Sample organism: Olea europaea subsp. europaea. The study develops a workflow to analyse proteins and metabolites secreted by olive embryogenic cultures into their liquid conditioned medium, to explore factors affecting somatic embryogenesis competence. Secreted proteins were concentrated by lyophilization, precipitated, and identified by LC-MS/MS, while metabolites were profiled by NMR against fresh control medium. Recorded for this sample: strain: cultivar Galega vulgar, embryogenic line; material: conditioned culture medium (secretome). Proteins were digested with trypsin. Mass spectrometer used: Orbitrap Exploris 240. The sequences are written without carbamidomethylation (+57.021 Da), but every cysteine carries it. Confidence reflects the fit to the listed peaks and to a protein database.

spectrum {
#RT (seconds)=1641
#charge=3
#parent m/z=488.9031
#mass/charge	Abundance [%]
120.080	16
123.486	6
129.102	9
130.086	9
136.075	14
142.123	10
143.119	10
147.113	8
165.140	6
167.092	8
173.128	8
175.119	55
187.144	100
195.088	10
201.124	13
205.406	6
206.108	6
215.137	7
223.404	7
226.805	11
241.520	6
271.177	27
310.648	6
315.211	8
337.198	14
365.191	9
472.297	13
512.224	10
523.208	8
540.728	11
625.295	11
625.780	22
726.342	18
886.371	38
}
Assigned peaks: 120.080 [F immonium] | 167.092 [int(GH-CO)] | 175.119 [y1] | 187.144 [a2] | 195.088 [int(GH)] | 215.137 [b2] | 365.191 [int(GLGH)] | 512.224 [y8++] | 540.728 [y9++] | 625.295 [y5] | 625.780 [y11++] | 726.342 [y6] | 886.371 [y7]
Best hit: TIGLGHCTSFTDR
Confidence: 99%
Not ruled out: -
Modifications: only the fixed ones | Elemental formula: C61H97N19O21S | Theoretical neutral mass: 1463.6827 Da | Backbone bonds with an ion: 7 of 12 | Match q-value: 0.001 | Order taken from the database: T1-I2, G3-L4, S9-D12